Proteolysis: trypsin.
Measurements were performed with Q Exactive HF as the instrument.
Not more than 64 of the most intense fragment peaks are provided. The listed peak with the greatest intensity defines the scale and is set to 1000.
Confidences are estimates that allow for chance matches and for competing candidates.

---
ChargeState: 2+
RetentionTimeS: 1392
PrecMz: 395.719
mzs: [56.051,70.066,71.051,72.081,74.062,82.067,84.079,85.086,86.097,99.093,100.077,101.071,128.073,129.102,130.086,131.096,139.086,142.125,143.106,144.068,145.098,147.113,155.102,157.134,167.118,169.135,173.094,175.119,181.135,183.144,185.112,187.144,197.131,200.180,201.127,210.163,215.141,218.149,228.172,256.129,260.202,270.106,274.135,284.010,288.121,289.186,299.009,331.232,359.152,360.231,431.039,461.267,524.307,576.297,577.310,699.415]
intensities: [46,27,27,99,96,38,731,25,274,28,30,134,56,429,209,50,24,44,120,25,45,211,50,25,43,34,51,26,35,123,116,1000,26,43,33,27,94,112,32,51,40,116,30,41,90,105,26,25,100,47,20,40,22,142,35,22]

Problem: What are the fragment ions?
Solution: y1 = 147.113 | y2 = 218.149 | y3 = 289.186 | y4 = 360.231 | y5 = 461.267 | y6 = 576.297 | b2 = 215.141 | y1-18 = 129.102 | y1-17 = 130.086 | y2-17 = 201.127 | b2-18 = 197.131 | a2 = 187.144 | K-17 immonium = 84.079 | L/I immonium = 86.097

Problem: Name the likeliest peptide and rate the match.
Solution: TLDTAAAK [0.99]

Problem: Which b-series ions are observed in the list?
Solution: b2.

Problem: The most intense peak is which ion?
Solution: m/z 187.144 is a2: the first 2 residues (TL), charge 1+, minus CO.

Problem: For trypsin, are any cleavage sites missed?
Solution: No site was missed.